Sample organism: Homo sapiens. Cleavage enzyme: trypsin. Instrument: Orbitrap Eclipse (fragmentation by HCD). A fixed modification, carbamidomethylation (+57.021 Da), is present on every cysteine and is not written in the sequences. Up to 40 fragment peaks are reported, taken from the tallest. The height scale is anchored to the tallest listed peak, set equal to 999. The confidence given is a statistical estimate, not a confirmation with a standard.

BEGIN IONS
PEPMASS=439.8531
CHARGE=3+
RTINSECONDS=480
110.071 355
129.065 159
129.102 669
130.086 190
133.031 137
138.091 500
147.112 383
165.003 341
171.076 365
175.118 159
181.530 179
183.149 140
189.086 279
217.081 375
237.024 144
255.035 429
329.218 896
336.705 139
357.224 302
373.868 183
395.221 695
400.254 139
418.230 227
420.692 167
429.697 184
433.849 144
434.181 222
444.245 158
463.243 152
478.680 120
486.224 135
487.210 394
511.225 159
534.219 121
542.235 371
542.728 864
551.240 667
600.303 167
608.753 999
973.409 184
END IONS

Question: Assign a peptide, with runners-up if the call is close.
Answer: TDQDEEHCRK
Chance of being right: 0.99

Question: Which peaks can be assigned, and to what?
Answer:
  110.071 H immonium
  129.102 y1-H2O
  130.086 y1-NH3
  147.112 y1
  189.086 a2
  217.081 b2
  420.692 y6-H2O(2+)
  429.697 y6(2+)
  433.849 precursor-H2O(3+)
  434.181 precursor-NH3(3+)
  463.243 y3
  487.210 y7(2+)
  542.235 y8-H2O(2+)
  542.728 y8-NH3(2+)
  551.240 y8(2+)
  600.303 y4
  608.753 y9(2+)
  973.409 y7

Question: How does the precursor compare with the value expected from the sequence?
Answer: Calculation gives m/z 439.8545, hence an error of -3.1 ppm.

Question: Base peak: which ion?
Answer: m/z 608.753 is labelled y9(2+), which refers to the last 9 residues (DQDEEHCRK), charge 2+.

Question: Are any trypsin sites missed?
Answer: Yes; the enzyme missed 1, after R9.

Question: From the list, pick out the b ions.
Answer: b2.